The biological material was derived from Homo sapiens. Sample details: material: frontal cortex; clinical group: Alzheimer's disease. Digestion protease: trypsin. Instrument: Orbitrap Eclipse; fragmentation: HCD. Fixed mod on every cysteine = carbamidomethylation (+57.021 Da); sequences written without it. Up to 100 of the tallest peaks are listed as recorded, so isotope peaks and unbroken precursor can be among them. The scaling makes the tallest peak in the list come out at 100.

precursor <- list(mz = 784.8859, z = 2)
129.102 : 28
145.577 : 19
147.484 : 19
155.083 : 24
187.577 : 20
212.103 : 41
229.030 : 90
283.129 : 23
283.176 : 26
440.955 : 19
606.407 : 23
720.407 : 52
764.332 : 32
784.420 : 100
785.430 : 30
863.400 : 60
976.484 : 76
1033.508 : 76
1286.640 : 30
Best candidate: GAPHASDQVLGPGVTY
Match confidence: 90%
Modifications: none; Monoisotopic mass: 1567.7631 Da; Precursor mass error: -3.7 ppm; Share of listed intensity explained: 46%; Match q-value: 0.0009; Protein: SHC-transforming protein 3 (SHC3, Q92529); Taxon: Homo sapiens; Precursor neutral mass: 1567.757 Da; Peptide ends: one end was not made by the enzyme; Order not fixed by the main ion series: G1-Q8, P12-V14, T15-Y16
Ion assignments: 283.129 y2 +TY, 764.332 b8, 863.400 b9 +V, 976.484 b10 +L, 1033.508 b11 +G, 1286.640 b14 +PGV, 155.083 internal GP, 212.103 internal GPG